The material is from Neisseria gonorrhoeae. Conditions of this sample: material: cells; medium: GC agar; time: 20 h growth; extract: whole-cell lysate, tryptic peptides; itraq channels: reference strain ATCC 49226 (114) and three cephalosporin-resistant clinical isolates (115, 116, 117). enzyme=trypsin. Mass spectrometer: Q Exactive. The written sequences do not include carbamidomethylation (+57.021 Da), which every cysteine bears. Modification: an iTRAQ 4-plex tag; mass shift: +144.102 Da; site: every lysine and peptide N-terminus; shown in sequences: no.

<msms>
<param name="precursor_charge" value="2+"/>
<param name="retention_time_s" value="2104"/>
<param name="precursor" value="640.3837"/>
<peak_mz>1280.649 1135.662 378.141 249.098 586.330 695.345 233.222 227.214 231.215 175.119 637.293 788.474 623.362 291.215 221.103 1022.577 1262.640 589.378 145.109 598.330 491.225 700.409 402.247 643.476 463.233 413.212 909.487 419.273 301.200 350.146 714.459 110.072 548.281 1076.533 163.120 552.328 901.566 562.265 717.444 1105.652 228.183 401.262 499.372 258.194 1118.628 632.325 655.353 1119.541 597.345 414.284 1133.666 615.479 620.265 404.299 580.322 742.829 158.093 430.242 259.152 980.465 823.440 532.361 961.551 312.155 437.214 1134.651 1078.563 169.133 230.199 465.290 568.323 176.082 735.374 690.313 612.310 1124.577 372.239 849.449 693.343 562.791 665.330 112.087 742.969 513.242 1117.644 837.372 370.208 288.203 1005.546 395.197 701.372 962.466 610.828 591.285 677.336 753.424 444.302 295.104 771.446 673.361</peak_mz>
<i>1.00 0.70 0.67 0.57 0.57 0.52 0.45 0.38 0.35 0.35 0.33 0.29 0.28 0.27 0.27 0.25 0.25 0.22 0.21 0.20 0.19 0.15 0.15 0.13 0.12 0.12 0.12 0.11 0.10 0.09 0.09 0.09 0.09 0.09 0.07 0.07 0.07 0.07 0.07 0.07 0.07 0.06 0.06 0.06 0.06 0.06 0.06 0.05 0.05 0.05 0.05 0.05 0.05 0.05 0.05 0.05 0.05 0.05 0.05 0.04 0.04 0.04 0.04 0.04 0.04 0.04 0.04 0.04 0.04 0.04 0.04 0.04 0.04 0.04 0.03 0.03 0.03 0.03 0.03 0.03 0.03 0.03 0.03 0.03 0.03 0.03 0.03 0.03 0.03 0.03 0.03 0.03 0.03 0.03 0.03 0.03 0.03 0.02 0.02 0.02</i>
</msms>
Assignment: LLKPYSDR, 0.90
Formula: C53[13C]6H98N14[15N]2O15
Explained intensity: 14%
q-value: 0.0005
Protein: Probable GTP-binding protein EngB (engB, O05132)
Location: 162-169
Protein's organism: Neisseria gonorrhoeae
Precursor neutral mass: 1278.753 Da
Interpreted peaks:
- 112.087: immonium R-NH3
- 145.109: whole tag
- 158.093: y1-NH3
- 175.119: y1
- 230.199: a1
- 258.194: b1
- 615.479: a3
- 620.265: y5-NH3
- 637.293: y5
- 643.476: b3
- 909.487: y6
- 1005.546: y7-NH3
- 1022.577: y7
- 1105.652: b7